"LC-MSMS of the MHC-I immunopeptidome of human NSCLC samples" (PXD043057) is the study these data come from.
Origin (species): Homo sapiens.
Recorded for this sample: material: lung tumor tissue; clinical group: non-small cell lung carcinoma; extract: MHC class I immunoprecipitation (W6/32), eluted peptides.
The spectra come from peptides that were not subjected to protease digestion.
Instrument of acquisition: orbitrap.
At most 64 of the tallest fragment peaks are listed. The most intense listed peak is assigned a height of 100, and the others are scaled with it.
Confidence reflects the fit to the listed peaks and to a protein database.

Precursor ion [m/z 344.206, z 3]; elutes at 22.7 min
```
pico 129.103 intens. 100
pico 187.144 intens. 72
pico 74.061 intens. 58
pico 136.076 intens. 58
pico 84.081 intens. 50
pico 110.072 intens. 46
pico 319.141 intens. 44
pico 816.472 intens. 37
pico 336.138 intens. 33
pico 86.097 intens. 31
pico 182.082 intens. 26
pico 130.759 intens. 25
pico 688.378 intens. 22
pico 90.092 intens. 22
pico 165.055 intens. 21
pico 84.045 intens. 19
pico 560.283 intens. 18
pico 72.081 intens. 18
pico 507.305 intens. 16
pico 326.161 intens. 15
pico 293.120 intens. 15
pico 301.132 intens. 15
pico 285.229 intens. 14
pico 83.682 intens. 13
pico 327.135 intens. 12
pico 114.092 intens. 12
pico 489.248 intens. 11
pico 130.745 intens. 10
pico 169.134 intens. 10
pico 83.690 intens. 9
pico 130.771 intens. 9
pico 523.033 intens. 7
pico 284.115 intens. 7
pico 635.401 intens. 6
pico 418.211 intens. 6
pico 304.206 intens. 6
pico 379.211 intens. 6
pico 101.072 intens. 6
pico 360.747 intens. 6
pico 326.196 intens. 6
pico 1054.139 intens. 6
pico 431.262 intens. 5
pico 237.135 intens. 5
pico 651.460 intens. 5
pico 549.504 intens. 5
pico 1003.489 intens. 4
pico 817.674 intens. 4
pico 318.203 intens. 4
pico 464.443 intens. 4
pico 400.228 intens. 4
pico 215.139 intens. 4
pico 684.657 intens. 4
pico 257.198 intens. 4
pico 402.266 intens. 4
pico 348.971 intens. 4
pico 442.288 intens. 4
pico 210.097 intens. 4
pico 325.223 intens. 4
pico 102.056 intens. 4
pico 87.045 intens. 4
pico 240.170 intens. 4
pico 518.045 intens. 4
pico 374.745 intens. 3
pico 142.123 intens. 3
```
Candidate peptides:
  TLKKAAVHY, 99%
Theoretical neutral mass: 1029.5971 Da
Share of listed intensity explained: 53%
Bonds covered: 7 of 8
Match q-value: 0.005
Species: Homo sapiens
Measured neutral mass: 1029.596 Da
Order not shown by the fragments: T1-L2
Annotated peaks: 182.082 is y1+; 319.141 is y2+; 418.211 is y3+; 489.248 is y4+; 560.283 is y5+; 688.378 is y6+; 816.472 is y7+; 215.139 is b2+; 301.132 is y2-H2O+; 400.228 is y7-NH3++; 325.223 is b3-H2O+; 74.061 is a1+; 187.144 is a2+; 237.135 is internal VH; 257.198 is internal KK; 379.211 is internal AAVH; 72.081 is imm V; 84.081 is imm K-NH3; 86.097 is imm L/I; 110.072 is imm H; 136.076 is imm Y